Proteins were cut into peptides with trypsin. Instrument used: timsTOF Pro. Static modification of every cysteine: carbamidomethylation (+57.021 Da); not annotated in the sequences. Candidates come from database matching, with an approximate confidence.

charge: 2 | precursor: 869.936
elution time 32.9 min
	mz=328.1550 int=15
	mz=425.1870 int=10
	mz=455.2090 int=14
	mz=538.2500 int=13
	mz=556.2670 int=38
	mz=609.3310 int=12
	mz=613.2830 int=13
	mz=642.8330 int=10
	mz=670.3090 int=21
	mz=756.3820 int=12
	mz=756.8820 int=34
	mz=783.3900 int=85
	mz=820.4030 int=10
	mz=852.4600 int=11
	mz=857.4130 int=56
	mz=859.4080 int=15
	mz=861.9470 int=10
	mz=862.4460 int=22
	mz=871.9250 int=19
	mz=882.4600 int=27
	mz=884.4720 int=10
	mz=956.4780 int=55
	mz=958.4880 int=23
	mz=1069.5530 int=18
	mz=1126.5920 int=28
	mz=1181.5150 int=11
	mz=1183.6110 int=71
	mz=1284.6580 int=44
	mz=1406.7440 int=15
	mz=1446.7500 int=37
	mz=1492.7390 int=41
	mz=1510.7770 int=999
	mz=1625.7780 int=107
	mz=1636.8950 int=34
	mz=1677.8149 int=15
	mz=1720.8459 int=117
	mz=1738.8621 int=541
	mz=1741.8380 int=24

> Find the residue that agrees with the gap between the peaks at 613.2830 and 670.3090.
The gap amounts to 57.0260; the matching residue is glycine (G) at residue mass 57.0215.

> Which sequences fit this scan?
IDPETGGIVTM(ox)FDLSK [confident]

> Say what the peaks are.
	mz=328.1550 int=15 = internal PET
	mz=425.1870 int=10 = unknown
	mz=455.2090 int=14 = b4+
	mz=538.2500 int=13 = b5-H2O+
	mz=556.2670 int=38 = b5+
	mz=609.3310 int=12 = y5+
	mz=613.2830 int=13 = b6+
	mz=642.8330 int=10 = y12++
	mz=670.3090 int=21 = b7+
	mz=756.3820 int=12 = unknown
	mz=756.8820 int=34 = unknown
	mz=783.3900 int=85 = b8+
	mz=820.4030 int=10 = unknown
	mz=852.4600 int=11 = unknown
	mz=857.4130 int=56 = y7+
	mz=859.4080 int=15 = unknown
	mz=861.9470 int=10 = unknown
	mz=862.4460 int=22 = unknown
	mz=871.9250 int=19 = unknown
	mz=882.4600 int=27 = b9+
	mz=884.4720 int=10 = unknown
	mz=956.4780 int=55 = y8+
	mz=958.4880 int=23 = unknown
	mz=1069.5530 int=18 = y9+
	mz=1126.5920 int=28 = y10+
	mz=1181.5150 int=11 = unknown
	mz=1183.6110 int=71 = y11+
	mz=1284.6580 int=44 = y12+
	mz=1406.7440 int=15 = unknown
	mz=1446.7500 int=37 = y14-CH4SO+
	mz=1492.7390 int=41 = y14-H2O+
	mz=1510.7770 int=999 = y14+
	mz=1625.7780 int=107 = y15+
	mz=1636.8950 int=34 = unknown
	mz=1677.8149 int=15 = unknown
	mz=1720.8459 int=117 = unknown
	mz=1738.8621 int=541 = parent+
	mz=1741.8380 int=24 = unknown

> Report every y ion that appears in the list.
y5, y7, y8, y9, y10, y11, y12, y14 and y15.